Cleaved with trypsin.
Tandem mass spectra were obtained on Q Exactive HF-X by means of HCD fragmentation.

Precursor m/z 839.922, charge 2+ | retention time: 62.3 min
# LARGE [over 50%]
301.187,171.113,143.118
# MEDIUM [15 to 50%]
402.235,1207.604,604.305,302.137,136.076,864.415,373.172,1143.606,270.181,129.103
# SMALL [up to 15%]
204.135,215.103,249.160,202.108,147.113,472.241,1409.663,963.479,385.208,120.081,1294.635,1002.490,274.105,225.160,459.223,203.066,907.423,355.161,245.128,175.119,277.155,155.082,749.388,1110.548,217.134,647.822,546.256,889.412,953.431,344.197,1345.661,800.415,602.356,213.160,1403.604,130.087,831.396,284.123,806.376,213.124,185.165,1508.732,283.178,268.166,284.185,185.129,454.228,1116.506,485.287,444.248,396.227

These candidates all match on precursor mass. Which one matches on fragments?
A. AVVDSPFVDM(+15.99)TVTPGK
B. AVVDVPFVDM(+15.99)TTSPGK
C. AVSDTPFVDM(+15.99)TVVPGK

A = AVVDSPFVDM(+15.99)TVTPGK. Ion matches (b and y): 19 for A, 10 for B and 6 for C.

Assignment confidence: firm
Labelled peaks: 120.08 = immonium F, 129.10 = y1-H2O+, 130.09 = y1-NH3+, 143.12 = a2+, 147.11 = y1+, 155.08 = internal PG, 171.11 = b2+, 203.07 = internal DS, 204.14 = y2+, 215.10 = internal VD, 217.13 = internal PF-CO, 245.13 = internal PF, 270.18 = b3+, 283.18 = y3-H2O+, 284.12 = internal VDS-H2O, 301.19 = y3+, 302.14 = internal VDS, 344.20 = internal PFV, 385.21 = b4+, 402.24 = y4+, 444.25 = a5+, 454.23 = b5-H2O+, 459.22 = internal PFVD, 472.24 = b5+, 602.36 = y6+, 604.31 = y11++, 647.82 = y12++, 749.39 = y7+, 800.42 = y8-CH4SO+, 864.42 = y8+, 963.48 = y9+, 1110.55 = y10+, 1143.61 = y11-CH4SO+, 1207.60 = y11+, 1294.64 = y12+, 1345.66 = y13-CH4SO+, 1409.66 = y13+, 1508.73 = y14+